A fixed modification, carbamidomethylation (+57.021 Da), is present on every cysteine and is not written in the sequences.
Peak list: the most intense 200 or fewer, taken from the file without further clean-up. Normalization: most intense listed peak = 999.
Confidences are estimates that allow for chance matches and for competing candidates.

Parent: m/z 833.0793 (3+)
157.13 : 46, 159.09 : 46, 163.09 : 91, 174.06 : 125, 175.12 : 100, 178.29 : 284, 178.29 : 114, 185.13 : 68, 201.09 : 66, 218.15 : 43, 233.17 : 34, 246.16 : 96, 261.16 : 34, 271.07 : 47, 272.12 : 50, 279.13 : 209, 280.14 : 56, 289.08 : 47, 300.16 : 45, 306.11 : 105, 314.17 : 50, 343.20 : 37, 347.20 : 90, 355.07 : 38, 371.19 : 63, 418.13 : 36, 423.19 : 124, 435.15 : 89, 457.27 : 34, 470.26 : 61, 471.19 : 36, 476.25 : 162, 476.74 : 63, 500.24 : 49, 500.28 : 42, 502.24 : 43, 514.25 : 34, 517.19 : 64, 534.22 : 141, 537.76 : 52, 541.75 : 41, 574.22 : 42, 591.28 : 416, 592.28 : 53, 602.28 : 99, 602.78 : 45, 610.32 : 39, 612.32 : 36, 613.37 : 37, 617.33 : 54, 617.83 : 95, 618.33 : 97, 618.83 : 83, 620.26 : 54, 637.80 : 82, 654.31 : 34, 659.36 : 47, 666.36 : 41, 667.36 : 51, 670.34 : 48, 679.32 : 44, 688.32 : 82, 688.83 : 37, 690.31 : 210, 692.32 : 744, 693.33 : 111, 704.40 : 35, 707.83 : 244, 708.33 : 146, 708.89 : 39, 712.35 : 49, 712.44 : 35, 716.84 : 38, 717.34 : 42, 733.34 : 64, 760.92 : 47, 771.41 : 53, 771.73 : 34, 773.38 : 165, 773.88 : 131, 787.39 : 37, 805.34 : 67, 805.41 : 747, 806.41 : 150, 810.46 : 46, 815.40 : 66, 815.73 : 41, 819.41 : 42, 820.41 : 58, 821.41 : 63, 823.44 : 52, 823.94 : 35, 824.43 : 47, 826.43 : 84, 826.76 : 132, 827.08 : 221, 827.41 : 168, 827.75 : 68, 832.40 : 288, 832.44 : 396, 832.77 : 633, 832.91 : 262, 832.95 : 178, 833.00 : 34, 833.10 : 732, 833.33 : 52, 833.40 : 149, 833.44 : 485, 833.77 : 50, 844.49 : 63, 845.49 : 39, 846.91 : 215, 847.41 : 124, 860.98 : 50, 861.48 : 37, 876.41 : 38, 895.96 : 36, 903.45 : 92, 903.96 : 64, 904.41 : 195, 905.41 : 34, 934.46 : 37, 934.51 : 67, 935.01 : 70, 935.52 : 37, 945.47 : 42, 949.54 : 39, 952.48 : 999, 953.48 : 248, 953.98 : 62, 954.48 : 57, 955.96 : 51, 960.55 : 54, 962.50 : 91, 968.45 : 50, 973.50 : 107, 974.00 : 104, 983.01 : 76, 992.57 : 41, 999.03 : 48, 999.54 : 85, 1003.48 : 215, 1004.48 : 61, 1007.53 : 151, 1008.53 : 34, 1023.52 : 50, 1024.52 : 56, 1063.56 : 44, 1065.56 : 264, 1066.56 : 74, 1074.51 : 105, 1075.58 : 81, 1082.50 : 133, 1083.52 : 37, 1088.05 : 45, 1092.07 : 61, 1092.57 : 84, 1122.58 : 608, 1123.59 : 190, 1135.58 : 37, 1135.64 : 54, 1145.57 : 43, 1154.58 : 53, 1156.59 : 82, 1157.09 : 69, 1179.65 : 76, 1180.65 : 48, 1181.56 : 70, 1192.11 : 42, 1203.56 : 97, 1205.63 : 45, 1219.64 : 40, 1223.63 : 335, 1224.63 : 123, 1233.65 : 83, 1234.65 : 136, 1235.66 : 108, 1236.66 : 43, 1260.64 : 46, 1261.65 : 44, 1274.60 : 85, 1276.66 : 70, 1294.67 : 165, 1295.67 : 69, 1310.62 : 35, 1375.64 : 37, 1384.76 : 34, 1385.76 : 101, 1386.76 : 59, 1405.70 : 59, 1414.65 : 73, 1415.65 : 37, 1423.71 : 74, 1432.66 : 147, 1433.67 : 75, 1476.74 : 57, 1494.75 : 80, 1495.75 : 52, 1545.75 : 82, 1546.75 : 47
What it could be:
1. W(kyn)DEVGVDVVAEATGLFLTDETAR (confidence 90%)
Modified residues: oxidation to kynurenine on W1; Molecular formula: C109H169N27O40; Calculated mass: 2496.2020 Da; Error: +5.6 ppm; Matched intensity: 46%; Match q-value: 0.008; Species: Escherichia coli
Marked peaks: 175.12: y1, 246.16: y2, 347.20: y3, 476.25: y4, 591.28: y5, 692.32: y6, 805.41: y7, 952.48: y8, 476.74: y8^2, 1065.56: y9, 1122.58: y10, 1223.63: y11, 612.32: y11^2, 1294.67: y12, 1423.71: y13, 712.35: y13^2, 1494.75: y14, 306.11: b2, 435.15: b3, 534.22: b4, 690.31: b6, 805.34: b7, 904.41: b8, 1003.48: b9, 1074.51: b10, 1203.56: b11, 1274.60: b12, 1375.64: b13, 1432.66: b14, 1545.75: b15, 787.39: y7-H2O, 934.46: y8-H2O, 1205.63: y11-H2O, 1276.66: y12-H2O, 1405.70: y13-H2O, 1476.74: y14-H2O, 973.50: y19-H2O^2, 1023.52: y20-NH3^2, 1088.05: y21-NH3^2, 1145.57: y22-NH3^2, 1414.65: b14-H2O, 163.09: a1, 876.41: a8, 827.08: parent-H2O^3, 201.09: internal AE, 233.17: internal LF-CO, 261.16: internal LF, 272.12: internal GVD, 300.16: internal VAE, 314.17: internal VDV, 343.20: internal ATGL, 371.19: internal VGVD, 159.09: imm. W, 592.28: y5 isotope, 693.33: y6 isotope, 806.41: y7 isotope, 827.41: parent-H2O^3 isotope, 905.41: b8 isotope, 953.48: y8 isotope, 954.48: y8 2nd isotope, 974.00: y19-H2O^2 isotope, 1004.48: b9 isotope, 1066.56: y9 isotope, 1123.59: y10 isotope, 1224.63: y11 isotope, 1295.67: y12 isotope, 1415.65: b14-H2O isotope, 1433.67: b14 isotope, 1495.75: y14 isotope, 1546.75: b15 isotope

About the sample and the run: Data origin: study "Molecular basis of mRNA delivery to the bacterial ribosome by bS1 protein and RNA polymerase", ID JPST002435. organism=Escherichia coli. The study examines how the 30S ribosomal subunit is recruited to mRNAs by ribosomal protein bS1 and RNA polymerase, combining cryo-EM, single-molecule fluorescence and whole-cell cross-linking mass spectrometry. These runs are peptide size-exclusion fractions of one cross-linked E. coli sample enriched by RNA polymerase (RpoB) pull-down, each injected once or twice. Sample details: fraction: peptide SEC fraction 8. Digestion of the proteins employed trypsin. The peptide ions were fragmented by HCD; the mass spectrometer was Orbitrap Fusion Lumos.